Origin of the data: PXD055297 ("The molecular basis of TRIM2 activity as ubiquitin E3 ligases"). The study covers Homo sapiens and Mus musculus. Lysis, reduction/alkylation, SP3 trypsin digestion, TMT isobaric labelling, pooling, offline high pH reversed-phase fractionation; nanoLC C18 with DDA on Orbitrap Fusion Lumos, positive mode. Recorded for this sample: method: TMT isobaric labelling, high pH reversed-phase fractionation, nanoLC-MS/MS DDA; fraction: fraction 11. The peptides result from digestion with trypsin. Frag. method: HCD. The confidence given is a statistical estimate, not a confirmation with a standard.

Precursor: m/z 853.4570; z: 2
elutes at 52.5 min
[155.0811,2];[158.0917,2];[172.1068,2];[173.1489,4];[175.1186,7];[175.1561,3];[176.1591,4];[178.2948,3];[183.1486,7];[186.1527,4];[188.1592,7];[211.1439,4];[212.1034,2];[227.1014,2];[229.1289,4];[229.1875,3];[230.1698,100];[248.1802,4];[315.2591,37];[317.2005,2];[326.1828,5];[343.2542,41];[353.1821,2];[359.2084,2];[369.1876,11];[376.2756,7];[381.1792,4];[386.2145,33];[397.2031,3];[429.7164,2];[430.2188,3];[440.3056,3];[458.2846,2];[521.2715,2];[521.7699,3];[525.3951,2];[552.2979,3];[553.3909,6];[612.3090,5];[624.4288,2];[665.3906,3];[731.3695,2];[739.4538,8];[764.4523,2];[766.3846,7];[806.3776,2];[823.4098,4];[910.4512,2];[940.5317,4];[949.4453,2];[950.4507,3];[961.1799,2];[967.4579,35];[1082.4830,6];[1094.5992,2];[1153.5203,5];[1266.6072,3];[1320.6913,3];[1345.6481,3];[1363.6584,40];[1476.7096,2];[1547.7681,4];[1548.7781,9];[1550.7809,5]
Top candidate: [TMT6plex]-LPLADGSGPGPEPGGR
Match confidence: firm, 99%
Theoretical neutral mass: 1704.8998 Da | Backbone bonds with an ion: 10 of 15 | Observed mass: 1704.899 Da | Order taken from the database: G6-S7, P9-G10, P11-E12, P13-G15
Fragment ions:
* 175.1186 = y1 +R
* 386.2145 = y4 +PGG
* 612.3090 = y6 +PE
* 766.3846 = y8 +PG
* 823.4098 = y9 +G
* 967.4579 = y11 +GS
* 1082.4830 = y12 +D
* 1153.5203 = y13 +A
* 1266.6072 = y14 +L
* 1363.6584 = y15 +P
* 343.2542 = b1 +[TMT6plex]-L
* 440.3056 = b2 +P
* 553.3909 = b3 +L
* 624.4288 = b4 +A
* 739.4538 = b5 +D
* 940.5317 = b8 +GSG
* 1094.5992 = b10 +PG
* 1320.6913 = b12 +PE
* 158.0917 = y1-NH3
* 369.1876 = y4-NH3
* 806.3776 = y9-NH3
* 949.4453 = y11-H2O
* 1345.6481 = y15-H2O
* 315.2591 = a1
* 525.3951 = a3
* 155.0811 = internal GP
* 183.1486 = internal PL-CO
* 211.1439 = internal PL
* 212.1034 = internal GPG
* 227.1014 = internal PE
* 381.1792 = internal PGPE
* 230.1698 = cleaved tag